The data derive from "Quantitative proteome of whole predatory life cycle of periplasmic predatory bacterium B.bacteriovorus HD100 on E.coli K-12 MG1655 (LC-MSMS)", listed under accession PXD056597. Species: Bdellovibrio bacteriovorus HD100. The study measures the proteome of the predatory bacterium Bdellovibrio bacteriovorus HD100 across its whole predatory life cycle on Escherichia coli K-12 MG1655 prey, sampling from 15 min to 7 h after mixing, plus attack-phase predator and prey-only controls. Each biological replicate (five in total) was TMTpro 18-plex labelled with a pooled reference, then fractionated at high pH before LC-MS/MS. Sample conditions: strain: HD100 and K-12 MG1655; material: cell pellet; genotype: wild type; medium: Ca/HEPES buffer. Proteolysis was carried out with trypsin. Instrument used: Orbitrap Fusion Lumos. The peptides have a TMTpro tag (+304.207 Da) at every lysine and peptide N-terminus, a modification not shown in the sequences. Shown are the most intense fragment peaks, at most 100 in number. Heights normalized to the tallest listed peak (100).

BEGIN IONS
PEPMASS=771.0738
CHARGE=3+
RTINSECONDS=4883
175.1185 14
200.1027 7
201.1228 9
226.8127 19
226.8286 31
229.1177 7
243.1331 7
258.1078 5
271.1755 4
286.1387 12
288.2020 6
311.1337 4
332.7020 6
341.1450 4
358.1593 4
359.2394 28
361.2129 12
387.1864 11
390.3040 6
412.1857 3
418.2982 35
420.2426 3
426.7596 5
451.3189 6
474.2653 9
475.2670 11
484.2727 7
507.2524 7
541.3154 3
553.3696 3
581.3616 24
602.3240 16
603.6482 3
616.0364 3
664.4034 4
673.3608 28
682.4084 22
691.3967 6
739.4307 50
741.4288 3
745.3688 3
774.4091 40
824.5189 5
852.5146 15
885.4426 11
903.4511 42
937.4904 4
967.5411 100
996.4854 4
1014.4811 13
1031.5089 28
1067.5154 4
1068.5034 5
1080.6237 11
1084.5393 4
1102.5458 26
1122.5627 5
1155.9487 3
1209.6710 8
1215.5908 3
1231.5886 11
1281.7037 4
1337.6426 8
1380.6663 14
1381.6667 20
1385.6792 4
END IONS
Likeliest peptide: IYTGLDLEAQETAQDALR
Certainty: 99%
Formula: C94[13C]7H164N24[15N]2O35; Mass error: -1.4 ppm; Matched intensity: 75%; Cleavages seen: 17 of 17; Taxon: Bdellovibrio bacteriovorus; Neutral mass: 2310.200 Da; Stretches of unproven order: none
Fragment matches: 175.1185: y1, 288.2020: y2, 359.2394: y3, 474.2653: y4, 602.3240: y5, 673.3608: y6, 774.4091: y7, 903.4511: y8, 1031.5089: y9, 1102.5458: y10, 1231.5886: y11, 418.2982: b1, 581.3616: b2, 682.4084: b3, 739.4307: b4, 852.5146: b5, 967.5411: b6, 1080.6237: b7, 1209.6710: b8, 271.1755: y2-NH3, 885.4426: y8-H2O, 1014.4811: y9-NH3, 507.2524: y9-H2O++, 1084.5393: y10-H2O, 664.4034: b3-H2O, 390.3040: a1, 553.3696: a2, 824.5189: a5, 200.1027: int(AQ), 201.1228: int(LD-CO), 229.1177: int(LD), 243.1331: int(LE), 258.1078: int(QE), 286.1387: int(GLD), 358.1593: int(DLE), 387.1864: int(TGLD)